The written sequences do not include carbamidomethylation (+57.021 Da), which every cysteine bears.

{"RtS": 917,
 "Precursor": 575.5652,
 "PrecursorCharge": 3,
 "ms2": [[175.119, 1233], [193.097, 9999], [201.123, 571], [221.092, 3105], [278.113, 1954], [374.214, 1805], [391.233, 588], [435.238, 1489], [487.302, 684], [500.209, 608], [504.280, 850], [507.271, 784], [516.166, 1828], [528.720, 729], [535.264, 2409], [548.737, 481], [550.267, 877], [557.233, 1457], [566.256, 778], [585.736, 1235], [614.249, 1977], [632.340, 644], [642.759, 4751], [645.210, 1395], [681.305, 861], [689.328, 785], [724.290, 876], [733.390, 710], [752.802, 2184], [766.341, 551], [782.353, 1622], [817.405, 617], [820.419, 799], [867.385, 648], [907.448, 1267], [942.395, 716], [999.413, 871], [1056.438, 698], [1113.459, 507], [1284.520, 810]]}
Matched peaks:
y3 +CKK	435.238
y4 +D	550.267
y5 +M	681.305
y6 +T	782.353
y7 +C	942.395
y8 +G	999.413
y8++	500.209
y9 +G	1056.438
y9++	528.720
y10 +G	1113.459
y10++	557.233
y11++ +G	585.736
y12++ +G	614.249
y13 +G	1284.520
y13++	642.759
y14++ +Y	724.290
y15++ +G	752.802
b2 +GY	221.092
b3 +G	278.113
a2	193.097
Peptide candidates:
- GYGYGGGGGGCTMDCKK (0.99)
Modifications: only the fixed ones
Bonds covered: 13 of 16
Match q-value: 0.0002
Source protein: Uncharacterized protein LOC104226034 (LOC104226034, A0A1U7WG33)
Residues: 128-144
Stretches of unproven order: G1-Y2, C15-K17

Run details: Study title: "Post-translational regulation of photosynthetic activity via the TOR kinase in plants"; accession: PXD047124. Sample organism: Nicotiana benthamiana. Sample details: material: leaf. Enzyme: trypsin. Run on Q Exactive, fragmented with HCD.